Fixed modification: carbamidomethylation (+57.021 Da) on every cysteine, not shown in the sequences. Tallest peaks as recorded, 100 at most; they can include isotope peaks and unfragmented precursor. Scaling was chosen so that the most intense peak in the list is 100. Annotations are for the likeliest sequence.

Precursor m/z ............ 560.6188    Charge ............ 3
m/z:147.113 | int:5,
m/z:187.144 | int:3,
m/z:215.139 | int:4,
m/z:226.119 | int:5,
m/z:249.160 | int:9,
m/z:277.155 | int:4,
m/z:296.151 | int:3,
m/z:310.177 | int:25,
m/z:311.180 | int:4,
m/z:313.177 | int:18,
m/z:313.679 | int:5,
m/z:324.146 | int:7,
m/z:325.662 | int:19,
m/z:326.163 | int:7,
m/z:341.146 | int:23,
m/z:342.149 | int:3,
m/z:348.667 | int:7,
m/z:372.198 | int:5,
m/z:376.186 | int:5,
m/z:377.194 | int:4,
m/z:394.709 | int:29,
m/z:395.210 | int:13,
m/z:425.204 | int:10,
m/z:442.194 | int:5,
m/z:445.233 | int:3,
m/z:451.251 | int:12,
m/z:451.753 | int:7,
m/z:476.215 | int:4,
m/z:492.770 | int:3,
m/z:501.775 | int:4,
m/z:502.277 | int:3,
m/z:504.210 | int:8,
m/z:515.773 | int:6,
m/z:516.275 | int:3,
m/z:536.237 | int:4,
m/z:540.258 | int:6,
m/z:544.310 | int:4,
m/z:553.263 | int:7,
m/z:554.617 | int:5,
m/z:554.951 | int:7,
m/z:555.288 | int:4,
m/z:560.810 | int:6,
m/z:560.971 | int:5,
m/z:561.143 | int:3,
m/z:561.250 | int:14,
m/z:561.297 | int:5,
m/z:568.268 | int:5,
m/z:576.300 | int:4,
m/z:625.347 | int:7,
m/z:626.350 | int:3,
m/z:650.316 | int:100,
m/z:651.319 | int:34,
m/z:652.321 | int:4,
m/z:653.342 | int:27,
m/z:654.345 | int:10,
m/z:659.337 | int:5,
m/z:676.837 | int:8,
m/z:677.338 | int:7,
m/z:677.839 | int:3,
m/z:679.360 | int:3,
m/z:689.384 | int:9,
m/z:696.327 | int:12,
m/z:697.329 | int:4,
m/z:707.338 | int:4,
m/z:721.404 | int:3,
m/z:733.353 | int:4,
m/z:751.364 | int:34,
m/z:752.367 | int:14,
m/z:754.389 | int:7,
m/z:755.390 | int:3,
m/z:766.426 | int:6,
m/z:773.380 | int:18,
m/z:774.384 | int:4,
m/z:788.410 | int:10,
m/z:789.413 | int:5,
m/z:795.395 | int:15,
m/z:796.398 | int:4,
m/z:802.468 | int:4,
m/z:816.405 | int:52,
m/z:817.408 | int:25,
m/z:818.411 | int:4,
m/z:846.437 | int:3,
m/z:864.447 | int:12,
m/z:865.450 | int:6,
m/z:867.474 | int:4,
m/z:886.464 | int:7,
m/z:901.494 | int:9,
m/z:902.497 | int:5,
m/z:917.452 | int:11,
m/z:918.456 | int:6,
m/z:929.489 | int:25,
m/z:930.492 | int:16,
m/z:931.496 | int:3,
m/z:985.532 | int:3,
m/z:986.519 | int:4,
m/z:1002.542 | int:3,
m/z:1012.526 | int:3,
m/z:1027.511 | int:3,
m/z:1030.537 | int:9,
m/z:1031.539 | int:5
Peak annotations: y1+ +K 147.11, y2+ +Y 310.18, y3+ +D 425.20, y4+ +Q 553.26, y5+ +P 650.32, y5++ 325.66, y6+ +T 751.36, y6++ 376.19, y7+ +L 864.45, y8+ +Y 1027.51, b4+ 540.26, b5+ +L 653.34, b6+ +Y 816.41, b7+ +L 929.49, b8+ +T 1030.54, b8++ 515.77, y4-NH3+ 536.24, y6-H2O+ 733.35, y7-H2O+ 846.44, b8-H2O+ 1012.53, b11-H2O++ 676.84, a5+ 625.35, a6+ 788.41, a7+ 901.49, a8+ 1002.54, prec-H2O+++ 554.62, internal LT-CO 187.14, internal LT 215.14, internal PQ 226.12, internal YL-CO 249.16, internal YL 277.16, internal PQD 341.15, internal TPQD 442.19, internal PQDY 504.21, y2+ isotope 311.18, y5++ isotope 326.16, internal PQD isotope 342.15, b8++ isotope 516.28, prec-H2O+++ isotope 554.95, prec-H2O+++ 2nd isotope 555.29, a5+ isotope 626.35, y5+ isotope 651.32, y5+ 2nd isotope 652.32, b5+ isotope 654.35, b11-H2O++ isotope 677.34, b11-H2O++ 2nd isotope 677.84, y6+ isotope 752.37, a6+ isotope 789.41, b6+ isotope 817.41, b6+ 2nd isotope 818.41, y7+ isotope 865.45, a7+ isotope 902.50, b7+ isotope 930.49, b7+ 2nd isotope 931.50, b8+ isotope 1031.54
Candidate: GYRYLYLTPQDYK (prob. 0.99)
Elemental formula: C80H114N18O22; Calculated monoisotopic mass: 1678.8355 Da; Error: -0.6 ppm; Explained intensity: 67%; Bonds covered: 9 of 12; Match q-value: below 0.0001; Protein: Acetyl-CoA carboxylase 1 (ACACA, Q13085); Protein's organism: Homo sapiens; Order not fixed by the main ion series: G1-Y4

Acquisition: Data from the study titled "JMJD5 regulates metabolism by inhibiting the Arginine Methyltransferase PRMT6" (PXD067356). Species listed for the study: Homo sapiens and Mus musculus. Recorded for this sample: genotype: JMJD5 wild type. Digestion was done with trypsin. Spectra from Orbitrap Fusion Lumos, fragmentation method HCD.